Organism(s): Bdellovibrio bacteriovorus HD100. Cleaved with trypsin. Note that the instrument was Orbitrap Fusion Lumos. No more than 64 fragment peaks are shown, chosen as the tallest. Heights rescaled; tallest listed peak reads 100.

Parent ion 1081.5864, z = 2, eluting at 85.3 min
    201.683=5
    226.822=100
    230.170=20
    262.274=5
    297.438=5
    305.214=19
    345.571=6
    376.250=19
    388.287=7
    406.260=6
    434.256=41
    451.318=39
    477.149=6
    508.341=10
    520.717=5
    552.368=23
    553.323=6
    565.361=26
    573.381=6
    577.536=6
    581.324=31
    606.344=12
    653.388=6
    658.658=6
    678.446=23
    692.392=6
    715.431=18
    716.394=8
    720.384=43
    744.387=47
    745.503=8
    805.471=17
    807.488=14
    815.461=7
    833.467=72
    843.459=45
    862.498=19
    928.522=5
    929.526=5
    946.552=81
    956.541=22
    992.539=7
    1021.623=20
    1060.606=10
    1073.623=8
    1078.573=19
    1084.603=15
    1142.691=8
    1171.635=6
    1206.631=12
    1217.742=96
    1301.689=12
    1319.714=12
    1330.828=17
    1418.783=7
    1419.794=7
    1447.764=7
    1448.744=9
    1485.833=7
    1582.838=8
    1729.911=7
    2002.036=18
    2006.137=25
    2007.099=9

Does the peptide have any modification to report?
Yes, list a TMTpro tag on the N-terminus and a TMTpro tag on K12.

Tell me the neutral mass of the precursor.
The neutral mass is 2161.158 Da, from (m/z − 1.00728) × 2.

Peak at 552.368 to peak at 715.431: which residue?
The observed gap, 163.063, agrees with the residue mass of tyrosine (Y), 163.063.

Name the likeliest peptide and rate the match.
[+304.2071]-EFYVLQSEFYTK[+304.2071] (0.99)

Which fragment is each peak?
305.214 (tag ion); 406.260 (a1); 434.256 (b1); 451.318 (y1); 552.368 (y2); 581.324 (b2); 715.431 (y3); 716.394 (a3); 744.387 (b3); 815.461 (a4); 843.459 (b4); 862.498 (y4); 956.541 (b5); 1078.573 (y6); 1084.603 (b6); 1171.635 (b7); 1206.631 (y7); 1319.714 (y8); 1418.783 (y9); 1419.794 (y9 iso1)

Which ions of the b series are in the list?
b1, b2, b3, b4, b5, b6 and b7.

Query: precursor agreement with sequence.
That is an error of -0.5 ppm, since the calculated m/z is 1081.5869.

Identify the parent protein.
Copper-containing nitrite reductase (Bd2608, Q6MK08), residues 181 to 192.

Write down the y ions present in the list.
y1, y2, y3, y4, y6, y7, y8 and y9.